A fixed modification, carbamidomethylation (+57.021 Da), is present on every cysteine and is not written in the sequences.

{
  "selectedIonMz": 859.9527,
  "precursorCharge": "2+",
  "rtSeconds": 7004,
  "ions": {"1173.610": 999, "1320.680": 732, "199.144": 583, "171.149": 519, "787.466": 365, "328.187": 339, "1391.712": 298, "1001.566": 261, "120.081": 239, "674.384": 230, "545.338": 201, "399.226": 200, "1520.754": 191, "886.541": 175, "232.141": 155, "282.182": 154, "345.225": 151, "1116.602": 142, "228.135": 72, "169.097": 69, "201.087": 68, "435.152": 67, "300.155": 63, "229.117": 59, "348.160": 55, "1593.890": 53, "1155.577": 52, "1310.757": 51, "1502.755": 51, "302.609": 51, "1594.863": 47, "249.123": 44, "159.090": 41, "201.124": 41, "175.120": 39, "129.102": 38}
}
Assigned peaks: 1173.610 = y11, 1320.680 = y12, 199.144 = b2, 171.149 = a2, 787.466 = y7, 328.187 = b3, 1391.712 = y13, 1001.566 = y9, 120.081 = imm(F), 674.384 = y6, 545.338 = y5, 399.226 = b4, 1520.754 = y14, 886.541 = y8, 232.141 = y2, 345.225 = y3, 1116.602 = y10, 201.087 = int EA, 435.152 = int FGDD, 300.155 = int VEA, 229.117 = int VE, 1502.755 = y14-H2O, 201.124 = int TV, 175.120 = y1
Peptide candidates: {"VVEAFGDDVLETVIGR": "99%"}
Mods: none; Monoisotopic mass: 1717.8887 Da; Precursor mass error: +1.3 ppm; Explained intensity: 89%; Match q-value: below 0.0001; Measured neutral mass: 1717.891 Da; Stretches of unproven order: T12-V13

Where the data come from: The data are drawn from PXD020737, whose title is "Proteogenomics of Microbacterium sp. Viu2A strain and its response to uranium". This sample is of Microbacterium sp. origin. The sample: strain: Viu2A. Proteolysis was carried out with trypsin. These spectra were measured on Q Exactive HF.